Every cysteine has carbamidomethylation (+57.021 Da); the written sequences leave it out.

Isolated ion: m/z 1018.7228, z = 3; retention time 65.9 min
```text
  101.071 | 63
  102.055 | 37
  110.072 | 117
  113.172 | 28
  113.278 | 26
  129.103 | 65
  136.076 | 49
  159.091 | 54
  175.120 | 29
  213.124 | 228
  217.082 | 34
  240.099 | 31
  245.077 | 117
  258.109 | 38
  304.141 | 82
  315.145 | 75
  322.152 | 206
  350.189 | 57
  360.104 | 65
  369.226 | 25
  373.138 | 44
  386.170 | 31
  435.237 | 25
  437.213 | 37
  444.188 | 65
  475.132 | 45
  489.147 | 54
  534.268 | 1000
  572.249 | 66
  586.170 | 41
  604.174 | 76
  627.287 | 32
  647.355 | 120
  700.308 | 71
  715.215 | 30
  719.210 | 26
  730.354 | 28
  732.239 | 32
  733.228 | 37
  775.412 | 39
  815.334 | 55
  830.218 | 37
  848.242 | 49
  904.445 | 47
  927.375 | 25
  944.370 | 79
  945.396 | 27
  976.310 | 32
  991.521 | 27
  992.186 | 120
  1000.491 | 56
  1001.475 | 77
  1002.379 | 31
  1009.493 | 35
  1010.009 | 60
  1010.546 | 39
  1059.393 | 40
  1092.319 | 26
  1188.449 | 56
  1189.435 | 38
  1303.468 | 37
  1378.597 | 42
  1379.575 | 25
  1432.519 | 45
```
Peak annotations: y2 at 213.124; y3 at 350.189; y4 at 437.213; y5 at 534.268; y6 at 647.355; y7 at 775.412; y8 at 904.445; y12 at 1378.597; b2 at 315.145; b3 at 444.188; b4 at 572.249; b5 at 700.308; b6 at 815.334; b7 at 944.370; b8 at 1059.393; b9 at 1188.449; b10 at 1303.468; b11 at 1432.519; y9-H2O at 1001.475; int. DE-CO at 217.082; int. QE-H2O at 240.099; int. DE at 245.077; int. QE at 258.109; int. PSH-H2O at 304.141; int. PSH at 322.152; int. DED at 360.104; int. QDE at 373.138; int. QEQ at 386.170; int. IPSH at 435.237; int. DEDD at 475.132; int. DEDE at 489.147; immonium Q at 101.071; immonium E at 102.055; immonium H at 110.072; immonium W at 159.091
Interpretation: WQEQQDEDEDEDEDDEDEQIPSHPP
Match confidence: very high
Alternative assignments: none close
PTMs: none
Elemental formula: C124H172N32O59
Calculated mass: 3053.1442 Da
Error: +0.8 ppm
Intensity explained: 74%
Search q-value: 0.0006
Neutral mass: 3053.147 Da
Residues the ladder does not order: W1-Q2, D12-E13, D14-D17

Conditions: The sample: material: tempeh; extract: SDS lysate, S-Trap tryptic peptides. Digestion of the proteins employed trypsin. Instrument: Orbitrap Exploris 480; fragmentation: HCD.